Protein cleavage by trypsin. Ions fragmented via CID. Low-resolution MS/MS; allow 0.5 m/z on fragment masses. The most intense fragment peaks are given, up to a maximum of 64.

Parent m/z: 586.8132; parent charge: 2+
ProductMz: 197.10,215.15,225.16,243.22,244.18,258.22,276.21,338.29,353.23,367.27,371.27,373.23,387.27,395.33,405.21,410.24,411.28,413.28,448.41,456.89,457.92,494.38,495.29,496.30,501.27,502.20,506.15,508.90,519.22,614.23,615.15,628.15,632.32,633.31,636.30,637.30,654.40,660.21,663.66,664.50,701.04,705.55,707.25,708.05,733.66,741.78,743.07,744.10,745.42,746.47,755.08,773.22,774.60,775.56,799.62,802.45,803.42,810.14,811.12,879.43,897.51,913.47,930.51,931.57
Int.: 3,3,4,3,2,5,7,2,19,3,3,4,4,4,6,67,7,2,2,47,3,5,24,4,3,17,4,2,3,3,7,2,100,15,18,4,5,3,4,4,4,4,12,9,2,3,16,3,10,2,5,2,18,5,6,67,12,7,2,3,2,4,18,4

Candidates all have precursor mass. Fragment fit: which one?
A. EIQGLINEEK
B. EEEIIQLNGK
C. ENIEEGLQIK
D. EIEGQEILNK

A
Matching b and y ions: 12 for A, 3 for B, 4 for C and 4 for D.

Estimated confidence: high
Fragment ions: 276.21 -> y2; 405.21 -> y3; 519.22 -> y4; 632.32 -> y5; 745.42 -> y6; 373.23 -> y6(2+); 802.45 -> y7; 930.51 -> y8; 243.22 -> b2; 371.27 -> b3; 654.40 -> b6; 897.51 -> b8; 258.22 -> y2-H2O; 387.27 -> y3-H2O; 501.27 -> y4-H2O; 502.20 -> y4-NH3; 913.47 -> y8-NH3; 456.89 -> y8-H2O(2+); 225.16 -> b2-H2O; 353.23 -> b3-H2O; 410.24 -> b4-H2O; 636.30 -> b6-H2O; 879.43 -> b8-H2O; 215.15 -> a2; 633.31 -> y5 13C; 746.47 -> y6 13C; 803.42 -> y7 13C; 931.57 -> y8 13C